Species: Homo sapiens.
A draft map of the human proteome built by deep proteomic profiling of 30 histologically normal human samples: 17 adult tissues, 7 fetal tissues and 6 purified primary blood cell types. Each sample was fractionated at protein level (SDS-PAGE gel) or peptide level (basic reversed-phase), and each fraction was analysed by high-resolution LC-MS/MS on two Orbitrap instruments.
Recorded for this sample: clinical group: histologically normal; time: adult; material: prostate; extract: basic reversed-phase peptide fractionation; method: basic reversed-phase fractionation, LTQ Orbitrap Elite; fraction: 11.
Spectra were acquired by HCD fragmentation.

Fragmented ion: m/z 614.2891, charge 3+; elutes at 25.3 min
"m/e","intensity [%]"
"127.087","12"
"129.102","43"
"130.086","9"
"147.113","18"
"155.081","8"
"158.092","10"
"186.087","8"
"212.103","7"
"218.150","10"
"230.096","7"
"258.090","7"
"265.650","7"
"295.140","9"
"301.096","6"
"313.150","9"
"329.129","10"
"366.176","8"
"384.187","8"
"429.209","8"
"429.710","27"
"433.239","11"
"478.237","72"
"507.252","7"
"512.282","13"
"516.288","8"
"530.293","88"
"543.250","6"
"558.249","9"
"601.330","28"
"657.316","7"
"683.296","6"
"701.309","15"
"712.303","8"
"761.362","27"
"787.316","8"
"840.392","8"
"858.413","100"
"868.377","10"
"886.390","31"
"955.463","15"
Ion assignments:
147.113  y1 +K
218.150  y2 +A
433.239  y5 +GGT
530.293  y6 +P
265.650  y6++
601.330  y7 +A
761.362  y8 +C[+57.0215]
858.413  y9 +P
429.710  y9++
955.463  y10 +P
478.237  y10++
186.087  b2 +NA
429.209  b4 +KD
558.249  b5 +E
657.316  b6 +V
886.390  b9 +DGG
129.102  y1-H2O
130.086  y1-NH3
512.282  y6-H2O
868.377  b9-H2O
158.092  a2
127.087  internal GP-CO
155.081  internal GP
212.103  internal GGP
230.096  internal PC[+57.0215]-CO
258.090  internal PC[+57.0215]
313.150  internal PGGT
329.129  internal PC[+57.0215]A
384.187  internal PGGTA
Rank 1: NAKDEVDGGPPC[+57.0215]APGGTAK
Estimated probability: 99%
Modified residues: carbamidomethylation on C12
Calculated mass: 1839.8421 Da
Source protein: Cell cycle control protein 50A (TMEM30A, Q9NV96)
Protein positions: 6-24
Taxon: Homo sapiens
Measured neutral mass: 1839.845 Da